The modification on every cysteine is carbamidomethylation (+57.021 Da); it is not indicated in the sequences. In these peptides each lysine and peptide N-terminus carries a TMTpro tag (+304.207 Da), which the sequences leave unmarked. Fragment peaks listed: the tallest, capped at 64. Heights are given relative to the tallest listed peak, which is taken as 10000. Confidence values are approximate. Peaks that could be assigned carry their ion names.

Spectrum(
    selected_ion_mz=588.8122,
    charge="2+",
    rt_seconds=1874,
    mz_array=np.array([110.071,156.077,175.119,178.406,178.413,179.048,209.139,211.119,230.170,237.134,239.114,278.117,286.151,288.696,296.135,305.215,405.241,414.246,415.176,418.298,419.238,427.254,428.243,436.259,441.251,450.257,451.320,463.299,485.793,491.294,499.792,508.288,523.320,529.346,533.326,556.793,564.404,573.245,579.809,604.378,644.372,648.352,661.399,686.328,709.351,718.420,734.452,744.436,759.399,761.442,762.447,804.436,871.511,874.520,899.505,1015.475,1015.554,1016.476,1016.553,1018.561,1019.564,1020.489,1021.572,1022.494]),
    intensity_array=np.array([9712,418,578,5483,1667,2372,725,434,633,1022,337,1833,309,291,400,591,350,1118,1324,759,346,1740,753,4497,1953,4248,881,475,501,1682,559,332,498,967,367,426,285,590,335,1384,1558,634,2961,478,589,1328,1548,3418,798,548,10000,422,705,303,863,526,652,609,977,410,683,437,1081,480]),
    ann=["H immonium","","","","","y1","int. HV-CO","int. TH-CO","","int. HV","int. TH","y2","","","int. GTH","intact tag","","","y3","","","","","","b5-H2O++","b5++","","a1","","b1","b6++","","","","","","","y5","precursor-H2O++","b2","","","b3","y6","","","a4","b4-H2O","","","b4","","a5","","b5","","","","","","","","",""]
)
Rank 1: WLGTHVC
Probability correct: 98%
Elemental formula: C47[13C]7H82N12[15N]2O13S
Theoretical neutral mass: 1175.6082 Da
Error: +1.4 ppm
Intensity explained: 59%
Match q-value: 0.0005
Protein match: Lysosomal acid lipase/cholesteryl ester hydrolase (LIPA, P38571)
Taxon: Homo sapiens
Neutral mass: 1175.610 Da
Residues the ladder does not order: none

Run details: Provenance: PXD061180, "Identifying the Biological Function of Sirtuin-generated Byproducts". Biological source: Homo sapiens. Sample details: strain: HCT116; material: cell lysate; extract: soluble fraction after 48-58 °C heat gradient; multiplexed treatments: water control, O-acetyl-ADP-ribose, ADP-ribose, nicotinamide, NAD, AMP (1 mM each). Proteins were subjected to digestion with trypsin. Instrument used: Orbitrap Fusion Lumos. Fragmentation used: HCD.